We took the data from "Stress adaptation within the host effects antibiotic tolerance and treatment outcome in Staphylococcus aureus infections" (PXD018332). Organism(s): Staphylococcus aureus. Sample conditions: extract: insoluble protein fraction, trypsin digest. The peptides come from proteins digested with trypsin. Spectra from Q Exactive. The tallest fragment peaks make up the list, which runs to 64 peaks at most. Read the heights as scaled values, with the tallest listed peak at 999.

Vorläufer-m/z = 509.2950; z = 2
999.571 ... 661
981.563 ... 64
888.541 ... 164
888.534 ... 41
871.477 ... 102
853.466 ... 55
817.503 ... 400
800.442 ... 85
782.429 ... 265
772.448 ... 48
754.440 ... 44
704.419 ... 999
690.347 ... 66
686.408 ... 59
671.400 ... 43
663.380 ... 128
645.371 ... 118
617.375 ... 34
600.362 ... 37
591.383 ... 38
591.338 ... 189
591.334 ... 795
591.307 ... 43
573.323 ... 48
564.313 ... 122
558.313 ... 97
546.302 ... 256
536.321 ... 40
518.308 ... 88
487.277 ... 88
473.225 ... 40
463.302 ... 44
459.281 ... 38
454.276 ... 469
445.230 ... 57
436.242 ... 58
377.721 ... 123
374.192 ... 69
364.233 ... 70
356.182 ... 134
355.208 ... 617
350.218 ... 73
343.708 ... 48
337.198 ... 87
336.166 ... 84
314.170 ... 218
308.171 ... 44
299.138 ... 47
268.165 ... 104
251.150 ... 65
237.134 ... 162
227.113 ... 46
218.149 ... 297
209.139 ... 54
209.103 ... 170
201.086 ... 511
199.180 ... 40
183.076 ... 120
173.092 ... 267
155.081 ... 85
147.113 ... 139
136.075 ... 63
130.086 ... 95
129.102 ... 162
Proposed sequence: EAILHVHAK
Probability correct: 99%
Close rivals: n/a
Mods: none; Calculated mass: 1016.5767 Da; Error: -1.2 ppm; Intensity explained: 70%; Backbone bonds with an ion: 8 of 8; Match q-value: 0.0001; Stretches of unproven order: none
Marked peaks: 129.102 is y1-H2O, 130.086 is y1-NH3, 147.113 is y1, 173.092 is a2, 183.076 is b2-H2O, 201.086 is b2, 209.103 is int(HA), 209.139 is int(HV-CO), 218.149 is y2, 237.134 is int(HV), 251.150 is int(LH), 308.171 is int(VHA), 314.170 is b3, 337.198 is y3-H2O, 350.218 is int(LHV), 355.208 is y3, 364.233 is int(ILH), 374.192 is int(HVH), 436.242 is b8^2, 445.230 is int(HVHA), 454.276 is y4, 463.302 is int(ILHV), 487.277 is int(LHVH), 536.321 is a5, 546.302 is b5-H2O, 564.313 is b5, 591.338 is y5, 645.371 is b6-H2O, 663.380 is b6, 704.419 is y6, 772.448 is a7, 782.429 is b7-H2O, 800.442 is b7, 817.503 is y7, 853.466 is b8-H2O, 871.477 is b8, 888.541 is y8